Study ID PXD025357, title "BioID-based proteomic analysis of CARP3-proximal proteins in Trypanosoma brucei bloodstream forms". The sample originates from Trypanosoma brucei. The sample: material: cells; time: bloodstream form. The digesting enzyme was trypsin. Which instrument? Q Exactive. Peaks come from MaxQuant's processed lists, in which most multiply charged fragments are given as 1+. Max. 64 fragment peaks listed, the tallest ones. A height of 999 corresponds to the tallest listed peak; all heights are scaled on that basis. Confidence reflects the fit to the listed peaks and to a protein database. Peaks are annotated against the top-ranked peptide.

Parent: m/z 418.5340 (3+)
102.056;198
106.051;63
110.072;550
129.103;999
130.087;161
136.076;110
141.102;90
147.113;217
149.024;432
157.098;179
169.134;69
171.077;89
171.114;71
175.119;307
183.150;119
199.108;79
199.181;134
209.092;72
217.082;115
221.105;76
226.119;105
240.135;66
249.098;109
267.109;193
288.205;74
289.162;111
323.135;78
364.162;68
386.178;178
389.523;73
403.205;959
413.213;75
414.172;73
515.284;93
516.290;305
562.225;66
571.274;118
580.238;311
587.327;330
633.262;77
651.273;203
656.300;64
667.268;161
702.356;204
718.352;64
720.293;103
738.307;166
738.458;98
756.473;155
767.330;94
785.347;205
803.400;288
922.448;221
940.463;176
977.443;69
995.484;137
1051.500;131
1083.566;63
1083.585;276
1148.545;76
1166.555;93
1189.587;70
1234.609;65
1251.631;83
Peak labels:
- imm E, 102.056
- imm H, 110.072
- a_2, 157.098
- y_1, 175.119
- int. TD, 217.082
- int. EH-H2O, 249.098
- int. EH, 267.109
- y_2, 289.162
- int. PEH, 364.162
- y_3-NH3, 386.178
- y_10+++, 389.523
- y_3, 403.205
- int. ALNN, 413.213
- y_4, 516.290
- int. PEHTD, 580.238
- y_5, 587.327
- int. PEHTDA, 651.273
- b_6, 667.268
- y_6, 702.356
- b_7-H2O, 720.293
- b_7, 738.307
- y_7, 803.400
- y_8-H2O, 922.448
- y_8, 940.463
- y_9-H2O, 1051.500
- y_10-H2O, 1148.545
- y_10, 1166.555
Putative peptide: SPEHTDALNNR
Reliability: secure
Alternative assignments: none
Elemental formula: C50H80N18O20; Matched intensity: 54%; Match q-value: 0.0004; Protein match: Uncharacterized protein (Tb10.389.0720, Q388W4); Position in protein: 112-122; Organism: Trypanosoma brucei; Neutral mass: 1252.580 Da; Stretches of unproven order: P2-E3